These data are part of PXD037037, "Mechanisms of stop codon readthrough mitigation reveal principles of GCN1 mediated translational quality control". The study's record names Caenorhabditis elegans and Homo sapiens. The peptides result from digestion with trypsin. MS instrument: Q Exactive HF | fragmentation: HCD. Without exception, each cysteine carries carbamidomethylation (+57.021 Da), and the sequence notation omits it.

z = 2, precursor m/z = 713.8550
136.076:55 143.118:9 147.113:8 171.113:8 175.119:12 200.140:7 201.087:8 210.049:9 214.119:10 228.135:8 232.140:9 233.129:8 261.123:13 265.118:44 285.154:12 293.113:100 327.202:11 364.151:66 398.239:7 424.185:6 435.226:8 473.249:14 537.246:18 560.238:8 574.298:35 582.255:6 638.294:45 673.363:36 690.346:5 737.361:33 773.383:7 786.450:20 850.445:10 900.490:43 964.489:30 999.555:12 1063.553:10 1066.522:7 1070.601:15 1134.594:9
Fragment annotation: 175.12 = y1 +R; 537.25 = y5; 638.29 = y6 +T; 737.36 = y7 +V; 850.45 = y8 +L; 964.49 = y9 +N; 1063.55 = y10 +V; 1134.59 = y11 +A; 293.11 = b2 +YE; 364.15 = b3 +A; 690.35 = b6 +VNL; 473.25 = y5-CH4SO; 574.30 = y6-CH4SO; 673.36 = y7-CH4SO; 786.45 = y8-CH4SO; 900.49 = y9-CH4SO; 999.56 = y10-CH4SO; 1070.60 = y11-CH4SO; 560.24 = b5-NH3; 265.12 = a2; 143.12 = int AV-CO; 171.11 = int AV; 200.14 = int NL-CO; 201.09 = int EA; 214.12 = int VN; 228.14 = int NL; 285.15 = int AVN; 327.20 = int VNL; 398.24 = int AVNL; 136.08 = Y immonium
Candidates: {"YEAVNLVTGSM[Oxidation]AR": "99%"}
Theoretical neutral mass: 1425.6922 Da
Error: +2.3 ppm
From protein: DUF1525 domain-containing protein (d1054.10, Q18943)
Residues: 142-154
Observed mass: 1425.695 Da
Stretches of unproven order: Y1-E2, G9-A12